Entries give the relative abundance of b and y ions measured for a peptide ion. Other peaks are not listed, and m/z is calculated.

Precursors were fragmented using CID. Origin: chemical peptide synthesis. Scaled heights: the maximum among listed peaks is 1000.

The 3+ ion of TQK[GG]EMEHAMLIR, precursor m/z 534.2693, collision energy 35
1) 175.119(30) (y1+)
2) 230.114(130) (b2+)
3) 288.203(20) (y2+)
4) 370.715(160) (y6++)
5) 401.287(70) (y3+)
6) 431.192(20) (b6++)
7) 435.237(40) (y7++)
8) 472.251(100) (b3+)
9) 499.722(80) (b7++)
10) 500.757(230) (y8++)
11) 565.278(250) (y9++)
12) 600.760(20) (b9++)
13) 601.294(60) (b4+)
14) 603.365(170) (y5+)
15) 657.302(30) (b10++)
16) 686.347(1000) (y10++)
17) 713.844(30) (b11++)
18) 732.334(20) (b5+)
19) 740.424(40) (y6+)
20) 750.377(30) (y11++)
21) 861.377(20) (b6+)
22) 869.466(20) (y7+)
23) 1000.507(10) (y8+)

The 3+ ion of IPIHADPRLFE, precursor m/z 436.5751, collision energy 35
1) 148.060(20) (y1+)
2) 211.144(20) (b2+)
3) 295.129(20) (y2+)
4) 324.228(220) (b3+)
5) 331.187(40) (y5++)
6) 372.706(20) (b7++)
7) 408.213(50) (y3+)
8) 424.219(40) (y7++)
9) 461.287(20) (b4+)
10) 492.749(30) (y8++)
11) 507.298(20) (b9++)
12) 532.324(20) (b5+)
13) 549.291(200) (y9++)
14) 564.314(30) (y4+)
15) 580.832(120) (b10++)
16) 597.817(1000) (y10++)
17) 647.351(40) (b6+)
18) 661.367(170) (y5+)
19) 847.431(10) (y7+)

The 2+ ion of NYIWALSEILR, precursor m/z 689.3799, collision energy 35
1) 278.114(170) (b2+)
2) 288.203(110) (y2+)
3) 391.198(550) (b3+)
4) 401.287(110) (y3+)
5) 494.285(20) (y8++)
6) 530.330(210) (y4+)
7) 550.827(90) (y9++)
8) 577.277(160) (b4+)
9) 617.362(400) (y5+)
10) 632.358(110) (y10++)
11) 648.314(190) (b5+)
12) 730.446(260) (y6+)
13) 761.398(160) (b6+)
14) 801.483(370) (y7+)
15) 848.430(100) (b7+)
16) 977.473(50) (b8+)
17) 987.562(1000) (y8+)
18) 1090.557(110) (b9+)
19) 1100.646(380) (y9+)
20) 1203.641(150) (b10+)

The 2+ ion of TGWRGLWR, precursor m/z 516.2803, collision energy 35
1) 159.076(220) (b2+)
2) 175.119(430) (y1+)
3) 279.643(10) (b5++)
4) 336.185(20) (b6++)
5) 344.206(230) (y5++)
6) 345.156(100) (b3+)
7) 361.198(280) (y2+)
8) 429.224(250) (b7++)
9) 437.246(130) (y6++)
10) 465.756(130) (y7++)
11) 474.282(160) (y3+)
12) 501.257(350) (b4+)
13) 531.304(880) (y4+)
14) 558.278(40) (b5+)
15) 671.362(550) (b6+)
16) 687.405(40) (y5+)
17) 857.442(1000) (b7+)
18) 873.484(20) (y6+)

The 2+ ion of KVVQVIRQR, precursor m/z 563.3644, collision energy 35
1) 175.119(175) (y1+)
2) 228.171(125) (b2+)
3) 303.178(200) (y2+)
4) 327.239(150) (b3+)
5) 400.248(100) (y6++)
6) 449.783(475) (y7++)
7) 459.279(100) (y3+)
8) 476.309(25) (b8++)
9) 499.317(225) (y8++)
10) 554.366(1000) (b5+)
11) 572.363(100) (y4+)
12) 667.450(75) (b6+)
13) 671.431(100) (y5+)
14) 799.490(100) (y6+)
15) 823.551(200) (b7+)
16) 898.558(75) (y7+)
17) 951.610(300) (b8+)

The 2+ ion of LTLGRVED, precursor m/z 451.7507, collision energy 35
1) 134.045(10) (y1+)
2) 215.139(370) (b2+)
3) 263.087(20) (y2+)
4) 344.685(290) (y6++)
5) 362.156(20) (y3+)
6) 385.245(220) (b4+)
7) 395.209(60) (y7++)
8) 518.257(20) (y4+)
9) 541.346(30) (b5+)
10) 575.278(350) (y5+)
11) 640.414(60) (b6+)
12) 688.362(1000) (y6+)
13) 769.457(80) (b7+)
14) 789.410(80) (y7+)

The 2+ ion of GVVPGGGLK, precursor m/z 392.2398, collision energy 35
1) 157.097(110) (b2+)
2) 256.166(410) (b3+)
3) 264.661(40) (y6++)
4) 314.195(270) (y7++)
5) 528.314(1000) (y6+)
6) 627.382(260) (y7+)

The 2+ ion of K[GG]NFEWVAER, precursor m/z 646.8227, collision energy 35
1) 304.162(140) (y2+)
2) 357.188(140) (b2+)
3) 375.199(670) (y3+)
4) 459.727(20) (b6++)
5) 468.732(10) (y7++)
6) 474.267(560) (y4+)
7) 504.257(190) (b3+)
8) 633.299(180) (b4+)
9) 660.346(710) (y5+)
10) 789.389(580) (y6+)
11) 819.378(220) (b5+)
12) 918.447(410) (b6+)
13) 936.457(1000) (y7+)
14) 989.484(100) (b7+)
15) 1050.500(200) (y8+)
16) 1118.526(120) (b8+)

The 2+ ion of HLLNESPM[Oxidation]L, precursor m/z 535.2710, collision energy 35
1) 251.150(20) (b2+)
2) 279.137(60) (y2+)
3) 364.234(50) (b3+)
4) 376.190(1000) (y3+)
5) 396.206(50) (b7++)
6) 463.222(410) (y4+)
7) 469.724(770) (b8++)
8) 478.277(90) (b4+)
9) 592.265(40) (y5+)
10) 607.320(450) (b5+)
11) 694.352(960) (b6+)
12) 706.308(40) (y6+)
13) 791.405(60) (b7+)
14) 938.440(220) (b8+)

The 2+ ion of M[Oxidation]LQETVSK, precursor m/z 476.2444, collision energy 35
1) 147.113(38) (y1+)
2) 234.145(282) (y2+)
3) 261.127(308) (b2+)
4) 333.213(103) (y3+)
5) 346.185(38) (y6++)
6) 389.185(205) (b3+)
7) 434.261(256) (y4+)
8) 518.228(77) (b4+)
9) 563.304(449) (y5+)
10) 619.276(38) (b5+)
11) 691.362(1000) (y6+)
12) 718.344(77) (b6+)
13) 804.446(115) (y7+)
14) 805.376(115) (b7+)

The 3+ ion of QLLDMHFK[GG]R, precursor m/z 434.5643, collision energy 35
1) 351.196(40) (y4++)
2) 417.257(1000) (y2+)
3) 470.261(30) (b4+)
4) 474.229(420) (y6++)
5) 530.771(180) (y7++)
6) 564.325(90) (y3+)

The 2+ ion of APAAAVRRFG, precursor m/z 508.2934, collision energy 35
1) 169.097(160) (b2+)
2) 223.108(30) (y2+)
3) 240.134(220) (b3+)
4) 311.171(170) (b4+)
5) 317.693(20) (y5++)
6) 353.211(50) (y6++)
7) 379.209(140) (y3+)
8) 382.208(80) (b5+)
9) 388.730(110) (y7++)
10) 397.243(390) (b8++)
11) 424.248(80) (y8++)
12) 470.777(1000) (b9++)
13) 472.775(260) (y9++)
14) 481.277(120) (b6+)
15) 535.310(30) (y4+)
16) 634.378(40) (y5+)
17) 637.378(70) (b7+)
18) 705.415(40) (y6+)
19) 776.453(70) (y7+)
20) 847.490(30) (y8+)